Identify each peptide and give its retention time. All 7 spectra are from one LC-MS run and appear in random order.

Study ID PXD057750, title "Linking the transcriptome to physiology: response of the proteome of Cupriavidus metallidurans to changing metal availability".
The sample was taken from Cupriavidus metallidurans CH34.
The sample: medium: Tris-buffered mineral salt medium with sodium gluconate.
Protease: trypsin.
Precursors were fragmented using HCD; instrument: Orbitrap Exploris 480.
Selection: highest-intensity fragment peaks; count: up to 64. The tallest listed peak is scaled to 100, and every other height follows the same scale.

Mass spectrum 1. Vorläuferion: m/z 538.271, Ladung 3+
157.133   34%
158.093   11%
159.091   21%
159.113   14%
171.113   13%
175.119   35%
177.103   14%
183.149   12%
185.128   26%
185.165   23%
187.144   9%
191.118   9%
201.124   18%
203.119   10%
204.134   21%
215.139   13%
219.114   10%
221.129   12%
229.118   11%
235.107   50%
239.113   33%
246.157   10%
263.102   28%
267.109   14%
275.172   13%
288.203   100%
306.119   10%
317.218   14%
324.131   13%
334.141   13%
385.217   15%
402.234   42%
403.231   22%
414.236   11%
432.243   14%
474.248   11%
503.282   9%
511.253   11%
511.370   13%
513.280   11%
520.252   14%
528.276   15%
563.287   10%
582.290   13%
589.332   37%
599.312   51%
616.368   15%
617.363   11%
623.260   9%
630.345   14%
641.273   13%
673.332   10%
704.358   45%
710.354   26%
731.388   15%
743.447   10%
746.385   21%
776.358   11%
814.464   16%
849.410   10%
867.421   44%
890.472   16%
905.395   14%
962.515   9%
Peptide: KN[Deamidated]GLNAFYDSVDLR
Reliability: fairly high
Identified fragments: y1-NH3 (158.093) | y1 (175.119) | y2 (288.203) | y3-H2O (385.217) | y3 (403.231) | b4 (414.236) | b5-NH3 (511.253) | b5 (528.276) | b6-NH3 (582.290) | y5 (589.332) | b6 (599.312) | y6 (704.358) | b7 (746.385) | y7-H2O (849.410) | y7 (867.421)
Recorded at 91.8 min

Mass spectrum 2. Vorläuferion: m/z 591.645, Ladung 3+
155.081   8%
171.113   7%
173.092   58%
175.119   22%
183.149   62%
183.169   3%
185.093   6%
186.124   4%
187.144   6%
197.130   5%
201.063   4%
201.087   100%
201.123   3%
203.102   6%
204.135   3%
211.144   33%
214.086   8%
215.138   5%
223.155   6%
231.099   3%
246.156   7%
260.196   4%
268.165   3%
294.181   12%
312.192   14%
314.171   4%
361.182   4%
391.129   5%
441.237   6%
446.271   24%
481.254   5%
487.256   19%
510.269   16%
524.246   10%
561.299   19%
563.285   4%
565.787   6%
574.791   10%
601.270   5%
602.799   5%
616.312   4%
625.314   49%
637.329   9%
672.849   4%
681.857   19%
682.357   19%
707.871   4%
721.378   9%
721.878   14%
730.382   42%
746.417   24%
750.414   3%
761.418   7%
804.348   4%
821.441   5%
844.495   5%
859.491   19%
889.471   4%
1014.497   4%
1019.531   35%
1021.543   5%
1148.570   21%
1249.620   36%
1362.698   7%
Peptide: AEIPLTEC[Carbamidomethyl]LK[Carbamidomethyl]DTVAR
Reliability: fairly high
Identified fragments: internal VA (171.113) | a2 (173.092) | y1 (175.119) | internal IP-CO (183.149) | internal LT-CO (187.144) | internal LT-H2O (197.130) | b2 (201.087) | internal TV (201.123) | internal TE-CO (203.102) | internal IP (211.144) | internal LT (215.138) | internal TE (231.099) | y2 (246.156) | internal PLT-H2O (294.181) | internal PLT (312.192) | b3 (314.171) | internal TEC[Carbamidomethyl] (391.129) | internal PLTE (441.237) | y4 (446.271) | y12+++ (487.256) | y8++ (510.269) | y5 (561.299) | y9-H2O++ (565.787) | y9++ (574.791) | y10-H2O++ (616.312) | y10++ (625.314) | y11-H2O++ (672.849) | y11++ (681.857) | y11++ 13C (682.357) | y12-H2O++ (721.378) | y12-H2O++ 13C (721.878) | y12++ (730.382) | y6 (746.417) | y7 (859.491) | y8 (1019.531) | y9 (1148.570) | y10 (1249.620) | y11 (1362.698)
Recorded at 83.7 min

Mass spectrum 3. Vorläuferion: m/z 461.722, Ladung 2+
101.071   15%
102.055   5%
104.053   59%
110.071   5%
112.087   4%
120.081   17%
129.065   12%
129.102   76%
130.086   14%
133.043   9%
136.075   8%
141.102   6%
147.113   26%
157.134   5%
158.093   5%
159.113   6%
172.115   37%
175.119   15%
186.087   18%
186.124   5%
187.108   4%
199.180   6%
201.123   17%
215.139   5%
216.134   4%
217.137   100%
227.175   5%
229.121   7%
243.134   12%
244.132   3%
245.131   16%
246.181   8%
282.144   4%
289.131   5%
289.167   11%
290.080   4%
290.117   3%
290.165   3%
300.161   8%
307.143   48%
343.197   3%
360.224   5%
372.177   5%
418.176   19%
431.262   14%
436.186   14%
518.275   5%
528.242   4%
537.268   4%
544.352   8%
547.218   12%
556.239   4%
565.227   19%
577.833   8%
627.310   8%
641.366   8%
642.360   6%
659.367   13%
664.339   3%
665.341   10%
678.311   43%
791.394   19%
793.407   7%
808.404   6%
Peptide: MLLEEC[Carbamidomethyl]K
Reliability: high
Identified fragments: imm E (102.055) | imm M (104.053) | y1-H2O (129.102) | y1-NH3 (130.086) | imm C(cam) (133.043) | y1 (147.113) | internal LL-CO (199.180) | internal LE-CO (215.139) | a2 (217.137) | internal LL (227.175) | internal LE (243.134) | b2 (245.131) | y2-H2O (289.131) | internal EC[Carbamidomethyl] (290.080) | y2-NH3 (290.117) | y2 (307.143) | internal LEE (372.177) | y3-H2O (418.176) | y3 (436.186) | y4-H2O (547.218) | y4 (565.227) | y5 (678.311) | y6 (791.394)
Recorded at 37.5 min

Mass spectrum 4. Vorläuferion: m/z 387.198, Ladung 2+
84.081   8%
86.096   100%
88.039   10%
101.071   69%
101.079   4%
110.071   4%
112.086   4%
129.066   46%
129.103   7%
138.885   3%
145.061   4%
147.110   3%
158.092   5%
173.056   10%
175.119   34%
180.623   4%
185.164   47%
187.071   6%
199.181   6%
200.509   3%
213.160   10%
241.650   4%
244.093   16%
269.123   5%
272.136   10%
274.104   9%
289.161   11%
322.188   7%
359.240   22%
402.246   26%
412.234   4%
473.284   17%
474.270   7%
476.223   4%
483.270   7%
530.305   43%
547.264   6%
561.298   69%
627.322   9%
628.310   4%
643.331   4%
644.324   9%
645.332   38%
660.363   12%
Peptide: GADGALNR
Reliability: high
Identified fragments: imm L/I (86.096) | imm D (88.039) | a2 (101.071) | imm R-NH3 (112.086) | b2 (129.066) | internal DG-CO (145.061) | y1-NH3 (158.092) | internal DG (173.056) | y1 (175.119) | internal AD (187.071) | b3 (244.093) | y2-NH3 (272.136) | y2 (289.161) | y3 (402.246) | y4 (473.284) | y5 (530.305) | y6-H2O (627.322) | y6-NH3 (628.310) | y6 (645.332)
Recorded at 30.4 min

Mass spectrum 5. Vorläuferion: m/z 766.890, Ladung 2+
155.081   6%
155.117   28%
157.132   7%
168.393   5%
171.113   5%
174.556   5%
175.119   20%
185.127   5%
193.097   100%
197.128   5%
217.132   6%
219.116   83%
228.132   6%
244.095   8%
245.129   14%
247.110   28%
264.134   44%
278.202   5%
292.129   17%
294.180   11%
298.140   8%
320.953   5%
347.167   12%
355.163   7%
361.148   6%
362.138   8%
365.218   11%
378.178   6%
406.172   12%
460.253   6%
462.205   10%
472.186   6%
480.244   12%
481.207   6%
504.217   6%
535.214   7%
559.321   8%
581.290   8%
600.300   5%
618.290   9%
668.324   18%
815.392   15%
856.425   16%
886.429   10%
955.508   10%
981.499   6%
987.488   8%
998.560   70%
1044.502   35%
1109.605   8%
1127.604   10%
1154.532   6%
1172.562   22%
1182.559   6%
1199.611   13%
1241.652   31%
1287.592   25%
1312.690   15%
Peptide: [Carbamidomethyl]-YANEPTQLVIGDR
Reliability: fairly high
Identified fragments: internal IG (171.113) | y1 (175.119) | a1 (193.097) | internal NE (244.095) | a2 (264.134) | b2 (292.129) | y3 (347.167) | a3 (378.178) | b3 (406.172) | y4 (460.253) | b4 (535.214) | y5 (559.321) | y9 (998.560) | y10-H2O (1109.605) | y10 (1127.604) | y11 (1241.652) | y12 (1312.690)
Recorded at 69.3 min

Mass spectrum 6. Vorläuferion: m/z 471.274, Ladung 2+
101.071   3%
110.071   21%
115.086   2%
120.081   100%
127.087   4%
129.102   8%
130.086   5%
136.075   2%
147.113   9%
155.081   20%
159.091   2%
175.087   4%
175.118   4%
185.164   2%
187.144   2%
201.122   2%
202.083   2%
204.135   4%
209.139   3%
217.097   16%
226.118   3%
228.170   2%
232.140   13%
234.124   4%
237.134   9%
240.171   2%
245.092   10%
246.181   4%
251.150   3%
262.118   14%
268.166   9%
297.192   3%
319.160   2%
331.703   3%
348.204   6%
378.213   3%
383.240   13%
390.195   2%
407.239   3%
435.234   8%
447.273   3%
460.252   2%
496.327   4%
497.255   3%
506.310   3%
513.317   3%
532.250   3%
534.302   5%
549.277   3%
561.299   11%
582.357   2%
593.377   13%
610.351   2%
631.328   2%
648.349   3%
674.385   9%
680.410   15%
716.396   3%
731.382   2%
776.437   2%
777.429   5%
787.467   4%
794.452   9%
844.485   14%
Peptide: PGLLTLDGR
Reliability: high
Identified fragments: a2 (127.087) | b2 (155.081) | y1 (175.118) | y2 (232.140) | a3 (240.171) | b3 (268.166) | y4 (460.252) | y5 (561.299) | y6 (674.385) | y7 (787.467) | y8 (844.485)
Recorded at 70.0 min

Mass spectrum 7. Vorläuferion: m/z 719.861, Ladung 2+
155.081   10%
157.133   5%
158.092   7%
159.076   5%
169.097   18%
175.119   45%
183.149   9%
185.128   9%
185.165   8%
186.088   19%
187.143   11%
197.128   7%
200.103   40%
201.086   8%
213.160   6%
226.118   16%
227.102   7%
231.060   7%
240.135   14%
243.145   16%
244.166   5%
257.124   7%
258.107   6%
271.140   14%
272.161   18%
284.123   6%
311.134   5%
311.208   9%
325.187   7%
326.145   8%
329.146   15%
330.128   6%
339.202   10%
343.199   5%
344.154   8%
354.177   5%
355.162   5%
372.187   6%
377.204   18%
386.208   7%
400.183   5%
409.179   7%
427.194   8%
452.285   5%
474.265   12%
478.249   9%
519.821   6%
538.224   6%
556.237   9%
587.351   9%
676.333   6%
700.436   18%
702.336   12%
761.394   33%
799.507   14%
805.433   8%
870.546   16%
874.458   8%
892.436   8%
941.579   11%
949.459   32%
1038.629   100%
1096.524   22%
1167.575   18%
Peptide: SAIAFGMPVQFDR
Reliability: high
Identified fragments: y1-NH3 (158.092) | b2 (159.076) | y1 (175.119) | a3 (244.166) | b3 (272.161) | b4-H2O (325.187) | b4 (343.199) | y6 (761.394) | b9 (874.458) | y7 (892.436) | y8 (949.459) | y9 (1096.524) | y10 (1167.575)
Recorded at 110.5 min